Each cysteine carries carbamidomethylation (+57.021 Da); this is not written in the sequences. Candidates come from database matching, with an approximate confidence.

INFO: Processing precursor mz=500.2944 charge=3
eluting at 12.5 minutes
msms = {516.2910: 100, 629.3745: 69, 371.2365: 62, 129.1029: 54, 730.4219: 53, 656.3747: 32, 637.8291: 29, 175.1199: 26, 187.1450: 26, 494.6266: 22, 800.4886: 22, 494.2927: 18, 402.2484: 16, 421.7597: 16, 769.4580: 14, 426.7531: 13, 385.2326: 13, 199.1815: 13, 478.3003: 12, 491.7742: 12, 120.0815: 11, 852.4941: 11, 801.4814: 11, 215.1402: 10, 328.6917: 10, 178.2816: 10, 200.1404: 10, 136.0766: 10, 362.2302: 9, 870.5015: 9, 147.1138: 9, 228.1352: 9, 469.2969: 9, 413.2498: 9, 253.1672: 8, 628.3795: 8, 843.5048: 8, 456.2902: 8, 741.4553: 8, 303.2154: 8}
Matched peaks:
* 175.12 = y1
* 187.15 = internal LT-CO
* 200.14 = internal LN-CO
* 215.14 = internal LT
* 228.14 = internal LN
* 253.17 = b2-NH3
* 328.69 = b5++
* 385.23 = b6++
* 402.25 = y3
* 413.25 = y7-H2O++
* 426.75 = b7-H2O++
* 494.29 = parent-H2O+++
* 494.63 = parent-H2O+++ 13C
* 516.29 = y4
* 628.38 = a5
* 629.37 = y5
* 656.37 = b5
* 730.42 = y6
* 769.46 = b6
* 843.50 = y7
* 852.49 = b7-H2O
* 870.50 = b7
Leading candidate: LRKEELTLNNIR
How sure: 0.99
Mods: none
Molecular formula: C64H115N21O20
Share of listed intensity explained: 61%
Bonds covered: 6 of 11
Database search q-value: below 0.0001
Organism: Mus musculus
Order not shown by the fragments: L1-E5, N10-I11

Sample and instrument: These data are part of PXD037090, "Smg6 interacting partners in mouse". The analysed material came from Mus musculus. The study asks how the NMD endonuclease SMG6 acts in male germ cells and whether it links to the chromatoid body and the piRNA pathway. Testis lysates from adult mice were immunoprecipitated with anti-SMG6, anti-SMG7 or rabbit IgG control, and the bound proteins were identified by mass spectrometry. Conditions of this sample: material: chromatoid body from testis; genotype: control (Smg6 floxed, Ngn3-Cre negative); extract: DDX4 immunoprecipitation (chromatoid body isolation). The proteins were cleaved with trypsin. How were the spectra acquired? On LTQ Orbitrap Elite, using HCD.